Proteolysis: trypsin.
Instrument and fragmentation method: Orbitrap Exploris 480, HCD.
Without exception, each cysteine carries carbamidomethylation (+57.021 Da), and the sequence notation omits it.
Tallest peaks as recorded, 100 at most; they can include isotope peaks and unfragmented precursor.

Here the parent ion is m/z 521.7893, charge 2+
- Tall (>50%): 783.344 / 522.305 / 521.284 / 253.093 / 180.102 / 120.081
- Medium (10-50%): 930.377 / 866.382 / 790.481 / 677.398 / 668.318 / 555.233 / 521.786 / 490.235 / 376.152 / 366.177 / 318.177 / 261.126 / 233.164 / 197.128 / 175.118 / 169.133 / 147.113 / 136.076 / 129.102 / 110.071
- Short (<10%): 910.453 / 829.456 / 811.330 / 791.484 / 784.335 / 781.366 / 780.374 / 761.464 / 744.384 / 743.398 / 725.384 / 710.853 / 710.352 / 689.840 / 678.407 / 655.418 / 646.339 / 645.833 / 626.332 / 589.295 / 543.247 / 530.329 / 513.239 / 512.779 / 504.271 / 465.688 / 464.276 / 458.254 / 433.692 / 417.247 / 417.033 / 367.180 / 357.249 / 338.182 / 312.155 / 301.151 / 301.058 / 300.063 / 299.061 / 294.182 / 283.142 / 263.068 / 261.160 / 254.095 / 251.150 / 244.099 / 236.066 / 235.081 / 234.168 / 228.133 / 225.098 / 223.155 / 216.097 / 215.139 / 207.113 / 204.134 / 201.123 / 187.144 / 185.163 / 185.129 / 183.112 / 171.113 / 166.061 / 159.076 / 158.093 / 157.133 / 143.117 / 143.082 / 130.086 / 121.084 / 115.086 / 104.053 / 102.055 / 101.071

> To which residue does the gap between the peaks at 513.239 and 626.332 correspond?
The separation is 113.093, consistent with leucine or isoleucine (L/I) at residue mass 113.084.

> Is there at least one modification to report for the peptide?
No, nothing to report.

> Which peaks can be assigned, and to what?
147.113 = y1+, 204.134 = y2+, 318.177 = y3+, 417.247 = y4+, 530.329 = y5+, 677.398 = y6+, 790.481 = y7+, 464.276 = y8++, 253.093 = b2+, 366.177 = b3+, 513.239 = b4+, 626.332 = b5+, 129.102 = y1-H2O+, 130.086 = y1-NH3+, 301.151 = y3-NH3+, 235.081 = b2-H2O+, 225.098 = a2+, 338.182 = a3+, 512.779 = prec-H2O++, 521.786 = prec++, 110.071 = immonium H, 120.081 = immonium F, 121.084 = immonium F isotope, 254.095 = b2+ isotope, 367.180 = b3+ isotope, 678.407 = y6+ isotope, 791.484 = y7+ isotope

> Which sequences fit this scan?
1. DHLFLVNGK, 0.99
Further peaks fit a co-eluting peptide: LM(+15.99)DIGCYR, 2+, precursor 522.24. Ions: 175.118 = y1+, 261.126 = b2+, 376.152 = b3+, 555.233 = y4+, 668.318 = y5+, 783.344 = y6+, 930.377 = y7+